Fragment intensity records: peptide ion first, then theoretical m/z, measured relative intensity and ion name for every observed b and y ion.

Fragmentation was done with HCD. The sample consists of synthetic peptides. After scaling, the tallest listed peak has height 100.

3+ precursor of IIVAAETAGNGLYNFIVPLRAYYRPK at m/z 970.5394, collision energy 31
mass=147.1128, height=5 "y1"
mass=227.1754, height=82 "b2"
mass=244.1656, height=4 "y2"
mass=326.2438, height=33 "b3"
mass=397.2809, height=19 "b4"
mass=582.3378, height=18 "y9++"
mass=631.8720, height=11 "y10++"
mass=818.9697, height=5 "y13++"
mass=900.5014, height=23 "y14++"
mass=957.0435, height=8 "y15++"
mass=985.5542, height=30 "y16++"
mass=1042.5757, height=21 "y17++"
mass=1071.0864, height=100 "y18++"
mass=1106.6050, height=67 "y19++"
mass=1157.1288, height=76 "y20++"
mass=1221.6500, height=47 "y21++"
mass=1257.1686, height=64 "y22++"
mass=1292.6871, height=56 "y23++"
mass=1333.7263, height=12 "b24++"
mass=1342.2214, height=35 "y24++"

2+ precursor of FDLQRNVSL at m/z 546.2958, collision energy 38
mass=132.1019, height=60 "y1"
mass=219.1339, height=69 "y2"
mass=263.1026, height=78 "b2"
mass=318.2024, height=1 "y3"
mass=330.6768, height=3 "b5++"
mass=376.1867, height=7 "b3"
mass=387.6983, height=8 "b6++"
mass=437.2325, height=3 "b7++"
mass=504.2453, height=3 "b4"
mass=588.3464, height=40 "y5"
mass=660.3464, height=35 "b5"
mass=716.4050, height=76 "y6"
mass=774.3893, height=100 "b6"
mass=829.4890, height=93 "y7"
mass=873.4577, height=15 "b7"
mass=944.5160, height=61 "y8"
mass=960.4897, height=9 "b8"

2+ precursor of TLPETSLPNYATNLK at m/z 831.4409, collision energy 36
mass=147.1128, height=7 "y1"
mass=215.1390, height=7 "b2"
mass=260.1969, height=6 "y2"
mass=312.1918, height=2 "b3"
mass=374.2398, height=12 "y3"
mass=441.2344, height=1 "b4"
mass=460.7455, height=4 "y8++"
mass=475.2875, height=24 "y4"
mass=517.2875, height=1 "y9++"
mass=546.3246, height=17 "y5"
mass=629.3141, height=1 "b6"
mass=709.3879, height=12 "y6"
mass=724.3750, height=2 "y13++"
mass=823.4308, height=7 "y7"
mass=920.4836, height=100 "y8"
mass=1033.5676, height=9 "y9"
mass=1120.5997, height=10 "y10"
mass=1221.6473, height=15 "y11"
mass=1350.6899, height=4 "y12"
mass=1447.7427, height=4 "y13"

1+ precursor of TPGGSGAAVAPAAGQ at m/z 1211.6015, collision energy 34
mass=147.0764, height=9 "y1"
mass=199.1077, height=3 "b2"
mass=204.0979, height=7 "y2"
mass=256.1292, height=2 "b3"
mass=275.1350, height=17 "y3"
mass=313.1506, height=4 "b4"
mass=346.1721, height=5 "y4"
mass=400.1827, height=6 "b5"
mass=443.2249, height=100 "y5"
mass=457.2041, height=3 "b6"
mass=514.2620, height=40 "y6"
mass=528.2413, height=19 "b7"
mass=599.2784, height=46 "b8"
mass=613.3304, height=1 "y7"
mass=684.3675, height=1 "y8"
mass=698.3468, height=28 "b9"
mass=769.3839, height=16 "b10"
mass=866.4366, height=1 "b11"
mass=937.4738, height=2 "b12"
mass=1008.5109, height=1 "b13"
mass=1110.5538, height=1 "y14"

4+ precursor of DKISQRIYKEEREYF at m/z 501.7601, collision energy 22
mass=166.0863, height=16 "y1"
mass=244.1292, height=8 "b2"
mass=329.1496, height=3 "y2"
mass=357.2133, height=4 "b3"
mass=421.2348, height=3 "b10+++"
mass=436.6929, height=4 "y6++"
mass=549.9424, height=21 "y12+++"
mass=559.2969, height=8 "b13+++"
mass=566.8273, height=6 "b9++"
mass=587.6370, height=100 "y13+++"
mass=613.6514, height=25 "b14+++"
mass=630.3354, height=3 "y14+++"

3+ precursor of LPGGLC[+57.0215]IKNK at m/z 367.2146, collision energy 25
mass=147.1128, height=5 "y1"
mass=195.1290, height=1 "y3++"
mass=211.1441, height=3 "b2"
mass=251.6710, height=1 "y4++"
mass=261.1557, height=9 "y2"
mass=268.1656, height=1 "b3"
mass=325.1870, height=4 "b4"
mass=331.6863, height=3 "y5++"
mass=388.2284, height=3 "y6++"
mass=389.2507, height=6 "y3"
mass=416.7391, height=7 "y7++"
mass=438.2711, height=1 "b5"
mass=445.2498, height=58 "y8++"
mass=477.2655, height=1 "b9++"
mass=493.7762, height=100 "y9++"
mass=502.3347, height=5 "y4"
mass=598.3018, height=3 "b6"
mass=662.3654, height=7 "y5"
mass=711.3858, height=1 "b7"
mass=775.4495, height=1 "y6"
mass=832.4709, height=3 "y7"
mass=839.4808, height=1 "b8"
mass=889.4924, height=7 "y8"

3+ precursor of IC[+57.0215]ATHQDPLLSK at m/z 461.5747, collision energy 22
mass=147.1128, height=3 "y1"
mass=234.1448, height=5 "y2"
mass=274.1220, height=11 "b2"
mass=279.1865, height=1 "y5++"
mass=292.1365, height=2 "b5++"
mass=345.1591, height=1 "b3"
mass=347.2289, height=1 "y3"
mass=356.1658, height=2 "b6++"
mass=400.7292, height=2 "y7++"
mass=413.6793, height=9 "b7++"
mass=460.3130, height=1 "y4"
mass=469.2587, height=6 "y8++"
mass=518.7477, height=2 "b9++"
mass=519.7825, height=6 "y9++"
mass=555.3011, height=62 "y10++"
mass=557.3657, height=17 "y5"
mass=575.2897, height=1 "b10++"
mass=618.8057, height=1 "b11++"
mass=635.3165, height=100 "y11++"
mass=672.3926, height=3 "y6"
mass=800.4512, height=4 "y7"
mass=826.3512, height=1 "b7"
mass=923.4040, height=1 "b8"
mass=937.5101, height=1 "y8"
mass=1036.4880, height=3 "b9"

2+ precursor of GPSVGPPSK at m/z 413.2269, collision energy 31
mass=147.1128, height=26 "y1"
mass=155.0815, height=88 "b2"
mass=234.1448, height=11 "y2"
mass=242.1135, height=5 "b3"
mass=331.1976, height=26 "y3"
mass=336.1898, height=100 "y7++"
mass=341.1819, height=5 "b4"
mass=495.2562, height=11 "b6"
mass=671.3723, height=99 "y7"
mass=679.3409, height=5 "b8"

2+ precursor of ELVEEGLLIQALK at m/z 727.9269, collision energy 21
mass=147.1128, height=34 "y1"
mass=243.1339, height=100 "b2"
mass=260.1969, height=19 "y2"
mass=331.2340, height=38 "y3"
mass=342.2024, height=54 "b3"
mass=428.2867, height=1 "y8++"
mass=459.2926, height=78 "y4"
mass=471.2449, height=28 "b4"
mass=492.8080, height=2 "y9++"
mass=557.3293, height=15 "y10++"
mass=572.3766, height=60 "y5"
mass=600.2875, height=32 "b5"
mass=606.8635, height=52 "y11++"
mass=657.3090, height=10 "b6"
mass=663.4056, height=4 "y12++"
mass=685.4607, height=63 "y6"
mass=770.3931, height=18 "b7"
mass=798.5447, height=17 "y7"
mass=855.5662, height=95 "y8"
mass=883.4771, height=21 "b8"
mass=984.6088, height=54 "y9"
mass=996.5612, height=14 "b9"
mass=1113.6514, height=69 "y10"
mass=1124.6198, height=5 "b10"
mass=1195.6569, height=6 "b11"
mass=1212.7198, height=28 "y11"
mass=1308.7410, height=7 "b12"

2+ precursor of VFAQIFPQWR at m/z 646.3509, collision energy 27
mass=175.1190, height=4 "y1"
mass=247.1441, height=48 "b2"
mass=318.1812, height=16 "b3"
mass=361.1983, height=4 "y2"
mass=367.1927, height=1 "y5++"
mass=423.7347, height=1 "y6++"
mass=446.2398, height=22 "b4"
mass=487.7640, height=5 "y7++"
mass=489.2568, height=3 "y3"
mass=523.2825, height=4 "y8++"
mass=559.3239, height=15 "b5"
mass=586.3096, height=81 "y4"
mass=596.8167, height=2 "y9++"
mass=706.3923, height=5 "b6"
mass=733.3780, height=100 "y5"
mass=803.4450, height=1 "b7"
mass=846.4621, height=63 "y6"
mass=974.5207, height=28 "y7"
mass=1045.5577, height=52 "y8"
mass=1117.5829, height=1 "b9"
mass=1192.6262, height=4 "y9"

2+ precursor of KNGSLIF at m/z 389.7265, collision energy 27
mass=166.0863, height=100 "y1"
mass=194.1030, height=1 "b4++"
mass=243.1452, height=4 "b2"
mass=250.6450, height=1 "b5++"
mass=279.1703, height=4 "y2"
mass=300.1666, height=1 "b3"
mass=387.1987, height=3 "b4"
mass=500.2827, height=56 "b5"
mass=613.3668, height=35 "b6"

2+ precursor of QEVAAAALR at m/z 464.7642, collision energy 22
mass=175.1190, height=7 "y1"
mass=251.1608, height=1 "y5++"
mass=258.1085, height=32 "b2"
mass=286.6794, height=8 "y6++"
mass=288.2030, height=11 "y2"
mass=336.2136, height=17 "y7++"
mass=357.1768, height=16 "b3"
mass=359.2401, height=36 "y3"
mass=430.2773, height=85 "y4"
mass=499.2511, height=1 "b5"
mass=501.3144, height=85 "y5"
mass=572.3515, height=100 "y6"
mass=641.3253, height=1 "b7"
mass=671.4199, height=61 "y7"
mass=800.4625, height=7 "y8"

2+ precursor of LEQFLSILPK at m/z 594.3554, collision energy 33
mass=147.1128, height=49 "y1"
mass=243.1339, height=56 "b2"
mass=244.1656, height=100 "y2"
mass=357.2496, height=35 "y3"
mass=371.1925, height=32 "b3"
mass=557.3657, height=50 "y5"
mass=670.4498, height=31 "y6"
mass=817.5182, height=42 "y7"
mass=945.5768, height=57 "y8"

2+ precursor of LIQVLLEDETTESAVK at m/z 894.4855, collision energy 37
mass=147.1128, height=26 "y1"
mass=227.1754, height=47 "b2"
mass=246.1812, height=9 "y2"
mass=317.2183, height=18 "y3"
mass=355.2340, height=100 "b3"
mass=404.2504, height=30 "y4"
mass=454.3024, height=35 "b4"
mass=533.2930, height=18 "y5"
mass=634.3406, height=16 "y6"
mass=735.3883, height=16 "y7"
mass=864.4309, height=16 "y8"
mass=979.4578, height=8 "y9"
mass=1108.5005, height=23 "y10"
mass=1221.5845, height=31 "y11"
mass=1334.6686, height=24 "y12"